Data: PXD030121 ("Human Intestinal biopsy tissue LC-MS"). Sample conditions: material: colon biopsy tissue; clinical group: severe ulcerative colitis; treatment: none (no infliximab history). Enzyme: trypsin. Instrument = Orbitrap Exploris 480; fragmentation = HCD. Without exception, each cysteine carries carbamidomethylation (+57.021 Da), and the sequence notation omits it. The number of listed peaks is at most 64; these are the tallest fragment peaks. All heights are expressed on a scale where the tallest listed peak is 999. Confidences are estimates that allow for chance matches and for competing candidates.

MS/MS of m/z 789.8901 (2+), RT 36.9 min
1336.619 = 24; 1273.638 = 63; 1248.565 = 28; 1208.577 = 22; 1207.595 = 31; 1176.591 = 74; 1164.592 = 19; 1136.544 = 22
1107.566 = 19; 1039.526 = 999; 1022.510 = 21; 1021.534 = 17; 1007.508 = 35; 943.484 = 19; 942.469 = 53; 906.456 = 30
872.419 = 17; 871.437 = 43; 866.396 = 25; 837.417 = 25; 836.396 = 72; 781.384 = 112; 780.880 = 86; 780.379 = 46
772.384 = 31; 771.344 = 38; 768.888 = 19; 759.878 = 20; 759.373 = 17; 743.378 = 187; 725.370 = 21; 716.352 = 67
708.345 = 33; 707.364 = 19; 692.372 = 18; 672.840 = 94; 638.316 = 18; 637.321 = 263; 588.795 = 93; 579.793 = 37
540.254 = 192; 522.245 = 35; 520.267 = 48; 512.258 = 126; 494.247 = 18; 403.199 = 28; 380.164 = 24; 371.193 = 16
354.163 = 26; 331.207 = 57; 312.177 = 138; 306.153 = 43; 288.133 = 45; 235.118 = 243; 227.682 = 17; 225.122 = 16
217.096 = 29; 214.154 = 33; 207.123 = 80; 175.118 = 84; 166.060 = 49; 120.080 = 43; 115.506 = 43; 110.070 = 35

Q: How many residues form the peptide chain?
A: 14 residues long.

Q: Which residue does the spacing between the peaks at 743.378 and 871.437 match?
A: gap=128.059; residue=glutamine (Q); residue mass=128.059

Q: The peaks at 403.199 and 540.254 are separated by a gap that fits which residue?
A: Here the gap is 137.055, a match for histidine (H) with its residue mass of 137.059.

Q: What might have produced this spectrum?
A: FSAPHPAQPWEGVR [very high, 99%]

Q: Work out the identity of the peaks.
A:
- imm(H), 110.070
- imm(F), 120.080
- y(1), 175.118
- internal-PH-CO, 207.123
- b(2)-H2O, 217.096
- internal-PH, 235.118
- b(3)-H2O, 288.133
- internal-APH, 306.153
- y(3), 331.207
- b(4), 403.199
- a(5), 512.258
- y(9) 2+, 520.267
- b(5)-H2O, 522.245
- b(5), 540.254
- y(10)-H2O 2+, 579.793
- y(10) 2+, 588.795
- y(11) 2+, 637.321
- y(12) 2+, 672.840
- b(7), 708.345
- y(13) 2+, 716.352
- y(6)-H2O, 725.370
- y(6), 743.378
- parent-H2O 2+, 780.880
- parent-NH3 2+, 781.384
- b(8), 836.396
- y(7), 871.437
- y(8), 942.469
- y(9)-NH3, 1022.510
- y(9), 1039.526
- y(10), 1176.591
- b(11), 1248.565
- y(11), 1273.638

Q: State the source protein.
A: Carboxylesterase 3 (CES3, Q6UWW8), residues 75 to 88.

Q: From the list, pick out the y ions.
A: y1, y3, y6, y7, y8, y9, y10, y11, y12 and y13.

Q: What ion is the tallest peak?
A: Assignment for m/z 1039.526: y(9), i.e. the last 9 residues (PAQPWEGVR), charge 1+.

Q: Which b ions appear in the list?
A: b4, b5, b7, b8 and b11.